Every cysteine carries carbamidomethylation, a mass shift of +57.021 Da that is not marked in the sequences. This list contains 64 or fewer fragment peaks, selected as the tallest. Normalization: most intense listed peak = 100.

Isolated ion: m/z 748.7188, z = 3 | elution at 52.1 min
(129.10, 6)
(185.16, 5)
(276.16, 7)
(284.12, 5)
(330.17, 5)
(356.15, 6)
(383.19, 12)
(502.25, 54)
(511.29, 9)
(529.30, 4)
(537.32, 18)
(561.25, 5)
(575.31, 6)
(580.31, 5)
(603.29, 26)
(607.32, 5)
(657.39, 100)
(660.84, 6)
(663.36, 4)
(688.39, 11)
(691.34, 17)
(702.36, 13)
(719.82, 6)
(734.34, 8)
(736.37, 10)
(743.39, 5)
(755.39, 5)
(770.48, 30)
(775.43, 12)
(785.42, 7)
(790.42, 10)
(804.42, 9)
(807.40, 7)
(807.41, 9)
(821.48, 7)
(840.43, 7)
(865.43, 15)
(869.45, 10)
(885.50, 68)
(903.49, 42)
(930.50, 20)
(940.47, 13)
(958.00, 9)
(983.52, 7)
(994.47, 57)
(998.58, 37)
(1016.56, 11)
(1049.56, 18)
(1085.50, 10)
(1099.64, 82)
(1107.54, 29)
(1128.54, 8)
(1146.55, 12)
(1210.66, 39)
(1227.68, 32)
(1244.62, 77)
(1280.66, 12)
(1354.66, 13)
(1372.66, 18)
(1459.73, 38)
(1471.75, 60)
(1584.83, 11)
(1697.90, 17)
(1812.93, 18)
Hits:
- VGSSTDLIVQHIEYVTPEEK 99%
PTMs: none; Monoisotopic mass: 2243.1321 Da; Matched intensity: 37%; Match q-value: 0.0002; Organism: Chlamydomonas reinhardtii; Neutral mass: 2243.135 Da; Stretches of unproven order: V1-T5, P17-E18, E19-K20
Annotation:
(129.10, 6) (a2)
(185.16, 5) (unknown)
(276.16, 7) (y2)
(284.12, 5) (unknown)
(330.17, 5) (internal TDL)
(356.15, 6) (internal PEE)
(383.19, 12) (unknown)
(502.25, 54) (y4)
(511.29, 9) (unknown)
(529.30, 4) (unknown)
(537.32, 18) (unknown)
(561.25, 5) (unknown)
(575.31, 6) (unknown)
(580.31, 5) (unknown)
(603.29, 26) (y5)
(607.32, 5) (unknown)
(657.39, 100) (unknown)
(660.84, 6) (unknown)
(663.36, 4) (unknown)
(688.39, 11) (unknown)
(691.34, 17) (unknown)
(702.36, 13) (y6)
(719.82, 6) (unknown)
(734.34, 8) (unknown)
(736.37, 10) (y12^2)
(743.39, 5) (unknown)
(755.39, 5) (b8-18)
(770.48, 30) (unknown)
(775.43, 12) (unknown)
(785.42, 7) (unknown)
(790.42, 10) (unknown)
(804.42, 9) (unknown)
(807.40, 7) (unknown)
(807.41, 9) (unknown)
(821.48, 7) (unknown)
(840.43, 7) (unknown)
(865.43, 15) (y7)
(869.45, 10) (unknown)
(885.50, 68) (unknown)
(903.49, 42) (unknown)
(930.50, 20) (unknown)
(940.47, 13) (unknown)
(958.00, 9) (unknown)
(983.52, 7) (b10-17)
(994.47, 57) (y8)
(998.58, 37) (unknown)
(1016.56, 11) (unknown)
(1049.56, 18) (unknown)
(1085.50, 10) (unknown)
(1099.64, 82) (unknown)
(1107.54, 29) (y9)
(1128.54, 8) (unknown)
(1146.55, 12) (unknown)
(1210.66, 39) (unknown)
(1227.68, 32) (unknown)
(1244.62, 77) (y10)
(1280.66, 12) (unknown)
(1354.66, 13) (y11-18)
(1372.66, 18) (y11)
(1459.73, 38) (unknown)
(1471.75, 60) (y12)
(1584.83, 11) (y13)
(1697.90, 17) (y14)
(1812.93, 18) (y15)
Apparently also in the isolation window: IVKDFTAQIQTLDIPGEVKK (3+, m/z 748.43): y6 (657.39), y7 (770.48), b7 (775.43), y8 (885.50), b8 (903.49), y9 (998.58), y10 (1099.64)

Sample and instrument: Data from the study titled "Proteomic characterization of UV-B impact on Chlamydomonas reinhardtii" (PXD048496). The sample is from Chlamydomonas reinhardtii. Sample conditions: material: cells, membrane-enriched pellet; treatment: UV-B; time: 16 h; medium: High Salt Medium. Proteins were cut into peptides with trypsin. The mass spectrometer used for acquisition was Q Exactive HF.